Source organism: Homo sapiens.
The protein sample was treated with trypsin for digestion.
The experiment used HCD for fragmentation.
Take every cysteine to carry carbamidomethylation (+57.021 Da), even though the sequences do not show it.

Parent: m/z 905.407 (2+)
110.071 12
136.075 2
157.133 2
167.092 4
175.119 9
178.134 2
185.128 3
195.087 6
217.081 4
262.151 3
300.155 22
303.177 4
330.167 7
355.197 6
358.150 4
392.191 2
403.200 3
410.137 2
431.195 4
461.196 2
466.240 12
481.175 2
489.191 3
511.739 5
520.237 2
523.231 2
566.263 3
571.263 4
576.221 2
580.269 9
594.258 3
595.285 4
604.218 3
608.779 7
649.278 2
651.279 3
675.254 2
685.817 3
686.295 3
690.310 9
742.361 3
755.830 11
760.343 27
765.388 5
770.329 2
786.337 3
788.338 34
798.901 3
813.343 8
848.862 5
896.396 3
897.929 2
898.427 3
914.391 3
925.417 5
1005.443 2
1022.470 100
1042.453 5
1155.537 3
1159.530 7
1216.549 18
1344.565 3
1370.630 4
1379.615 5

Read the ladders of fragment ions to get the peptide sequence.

The precursor at m/z 905.407, charge 2+, has a neutral mass of 1808.799 Da.

In the y series, reading runs from the C-terminus and begins at water plus a proton (19.018):
y1 175.119: +156.101 = R
y? 303.177: +128.058 = maybe Q, or A + G; order not shown
y? 466.240: +163.063 = Y
y? 595.285: +129.045 = E
y? 765.388: +170.103 = maybe A + V, or G + L/I; order not shown
y? 925.417: +160.029 = C(+57.02)
y? 1022.470: +97.053 = P
y? 1159.530: +137.060 = H
y? 1216.549: +57.019 = G
y? 1379.615: +163.066 = Y
Final y -> MH+: 430.19 = an unread stretch

From the N-terminus, the b series, with one proton (1.007) as its origin:
b2 185.128: +184.121 = maybe A + L/I; order not shown
b3 300.155: +115.027 = D
b4 431.195: +131.040 = M
b5 594.258: +163.063 = Y
b6 651.279: +57.021 = G
b7 788.338: +137.059 = H
b? 1344.565: +556.227 = an unread stretch

So far the sequence reads [gap 184.121]DMYGHPC[gap 170.103]EY[gap 128.058]R, with masses in place of the unread parts.

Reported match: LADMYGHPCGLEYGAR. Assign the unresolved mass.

The gap of 184.121 is LA, calculated 184.121.
The gap of 170.103 is GL, calculated 170.106.
The gap of 128.058 is GA, calculated 128.059.
The peptide's calculated mass is 1808.797 Da.

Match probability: 0.99
Marked peaks: H immonium at 110.071, Y immonium at 136.075, a2 at 157.133, internal-GH-CO at 167.092, y1 at 175.119, b2 at 185.128, internal-GH at 195.087, b3 at 300.155, y3 at 303.177, internal-YGH at 358.150, a4 at 403.200, internal-DMY at 410.137, b4 at 431.195, y4 at 466.240, internal-ADMY at 481.175, internal-MYGH at 489.191, y9++ at 511.739, a5 at 566.263, y10-H2O++ at 571.263, y10++ at 580.269, b5 at 594.258, y5 at 595.285, y11++ at 608.779, b6 at 651.279, y12++ at 690.310, y13++ at 755.830, a7 at 760.343, y7 at 765.388, b7-H2O at 770.329, b7 at 788.338, y14++ at 813.343, y15++ at 848.862, parent-H2O++ at 896.396, y8 at 925.417, y9-NH3 at 1005.443, y9 at 1022.470, y10 at 1159.530, y11 at 1216.549, b12 at 1344.565, y12 at 1379.615